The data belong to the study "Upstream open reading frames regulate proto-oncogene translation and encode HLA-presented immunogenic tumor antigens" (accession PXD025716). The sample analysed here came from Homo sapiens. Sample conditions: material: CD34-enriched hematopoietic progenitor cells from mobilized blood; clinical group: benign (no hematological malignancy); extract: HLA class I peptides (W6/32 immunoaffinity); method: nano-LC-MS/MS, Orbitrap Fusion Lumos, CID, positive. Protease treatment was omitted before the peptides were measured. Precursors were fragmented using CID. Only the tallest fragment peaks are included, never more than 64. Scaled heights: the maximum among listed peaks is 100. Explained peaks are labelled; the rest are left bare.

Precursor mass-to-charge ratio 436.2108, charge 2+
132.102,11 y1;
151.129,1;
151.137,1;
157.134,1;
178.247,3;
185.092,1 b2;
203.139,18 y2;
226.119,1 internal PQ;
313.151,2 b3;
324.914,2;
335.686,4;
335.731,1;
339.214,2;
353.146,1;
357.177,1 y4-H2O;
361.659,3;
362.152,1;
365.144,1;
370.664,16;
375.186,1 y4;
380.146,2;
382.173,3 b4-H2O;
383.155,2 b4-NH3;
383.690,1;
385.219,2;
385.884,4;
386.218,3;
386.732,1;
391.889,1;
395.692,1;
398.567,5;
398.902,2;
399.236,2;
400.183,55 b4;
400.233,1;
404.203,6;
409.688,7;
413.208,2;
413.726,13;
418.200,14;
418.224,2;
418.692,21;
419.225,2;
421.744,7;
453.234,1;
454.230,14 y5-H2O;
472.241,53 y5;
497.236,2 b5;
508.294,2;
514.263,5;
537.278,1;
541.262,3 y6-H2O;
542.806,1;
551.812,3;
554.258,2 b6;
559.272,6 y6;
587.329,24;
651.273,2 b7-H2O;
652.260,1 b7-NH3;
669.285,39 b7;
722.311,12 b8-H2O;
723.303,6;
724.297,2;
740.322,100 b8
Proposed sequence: SPQSPGDAL, 80% / PSNTPGDAL, 15%
More than one peptide fits the precursor and some of the fragments.
Neutral mass: 870.407 Da